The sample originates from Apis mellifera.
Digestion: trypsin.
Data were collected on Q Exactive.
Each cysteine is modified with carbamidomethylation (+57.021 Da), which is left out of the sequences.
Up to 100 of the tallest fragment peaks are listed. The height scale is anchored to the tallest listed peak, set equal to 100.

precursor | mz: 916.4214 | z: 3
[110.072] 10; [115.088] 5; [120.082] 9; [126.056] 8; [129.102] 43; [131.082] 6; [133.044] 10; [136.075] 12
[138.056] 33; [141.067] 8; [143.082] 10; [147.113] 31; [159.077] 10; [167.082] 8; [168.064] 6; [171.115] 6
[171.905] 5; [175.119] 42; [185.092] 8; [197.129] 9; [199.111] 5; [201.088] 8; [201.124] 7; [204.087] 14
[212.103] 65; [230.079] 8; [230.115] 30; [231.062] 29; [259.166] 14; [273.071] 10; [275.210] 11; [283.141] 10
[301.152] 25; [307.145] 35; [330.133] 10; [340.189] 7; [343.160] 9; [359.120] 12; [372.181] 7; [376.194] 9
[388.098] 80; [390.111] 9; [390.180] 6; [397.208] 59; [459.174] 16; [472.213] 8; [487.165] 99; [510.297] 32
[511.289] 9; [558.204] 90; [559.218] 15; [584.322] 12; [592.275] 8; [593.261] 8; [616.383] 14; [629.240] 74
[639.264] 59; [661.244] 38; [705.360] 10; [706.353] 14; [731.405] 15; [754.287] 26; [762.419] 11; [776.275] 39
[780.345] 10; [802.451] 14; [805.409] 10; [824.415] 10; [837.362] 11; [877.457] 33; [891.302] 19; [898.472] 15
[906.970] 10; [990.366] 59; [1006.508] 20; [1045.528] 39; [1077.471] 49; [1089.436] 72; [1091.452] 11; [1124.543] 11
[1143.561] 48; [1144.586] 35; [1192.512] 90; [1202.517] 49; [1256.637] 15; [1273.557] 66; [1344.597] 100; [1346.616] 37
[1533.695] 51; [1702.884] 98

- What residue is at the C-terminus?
  Lysine, written K.

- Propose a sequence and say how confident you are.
  ASAAAEELDNEICNDVNEADNNLKK - 0.99

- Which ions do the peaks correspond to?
  y1-H2O (129.10), a2 (131.08), C(cam) immonium (133.04), b2-H2O (141.07), y1 (147.11), b2 (159.08), b3-H2O (212.10), b3 (230.12), y2 (275.21), b4-H2O (283.14), b4 (301.15), b5 (372.18), y5 (616.38), y6 (731.41), y7 (802.45), y9 (1045.53), y10 (1144.59), y13 (1533.70)

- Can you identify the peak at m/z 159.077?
  m/z 159.077 is identified as b2, representing the first 2 residues (AS), charge 1+.

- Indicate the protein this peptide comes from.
  tRNA (cytosine(34)-C(5))-methyltransferase (411579, A0A7M7IFD0), residues 702 to 726.